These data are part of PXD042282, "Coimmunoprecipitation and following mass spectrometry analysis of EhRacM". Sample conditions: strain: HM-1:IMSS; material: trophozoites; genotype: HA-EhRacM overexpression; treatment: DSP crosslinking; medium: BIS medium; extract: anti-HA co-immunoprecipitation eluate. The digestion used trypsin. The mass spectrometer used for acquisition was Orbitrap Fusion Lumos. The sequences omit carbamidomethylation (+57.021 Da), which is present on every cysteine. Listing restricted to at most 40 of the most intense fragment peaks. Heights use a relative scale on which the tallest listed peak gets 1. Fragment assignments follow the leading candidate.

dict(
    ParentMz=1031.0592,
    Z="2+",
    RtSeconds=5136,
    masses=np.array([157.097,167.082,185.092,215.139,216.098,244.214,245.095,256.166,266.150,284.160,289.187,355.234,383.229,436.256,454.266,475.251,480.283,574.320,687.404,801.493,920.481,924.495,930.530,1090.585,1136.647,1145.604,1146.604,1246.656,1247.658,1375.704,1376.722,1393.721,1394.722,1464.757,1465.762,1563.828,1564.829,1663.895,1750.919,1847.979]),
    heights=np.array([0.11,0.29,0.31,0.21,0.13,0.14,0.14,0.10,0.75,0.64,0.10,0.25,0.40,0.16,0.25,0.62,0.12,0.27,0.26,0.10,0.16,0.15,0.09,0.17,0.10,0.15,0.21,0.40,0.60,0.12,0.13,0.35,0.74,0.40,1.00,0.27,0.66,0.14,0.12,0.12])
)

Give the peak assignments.
- 289.187: y(3)
- 475.251: y(5)
- 574.320: y(6)
- 687.404: y(7)
- 1145.604: y(11)
- 1246.656: y(12)
- 1393.721: y(13)
- 1464.757: y(14)
- 1563.828: y(15)
- 215.139: b(2)
- 1375.704: y(13)-H2O
- 480.283: b(5)-H2O
- 266.150: int PSV-H2O
- 284.160: int PSV
- 383.229: int PSVV
- 454.266: int PSVVA
- 1247.658: y(12) isotope

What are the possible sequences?
ITPSVVAFTDTEILVGEAAK (98%)

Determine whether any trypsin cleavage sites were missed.
None.

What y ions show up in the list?
y3, y5, y6, y7, y11, y12, y13, y14 and y15.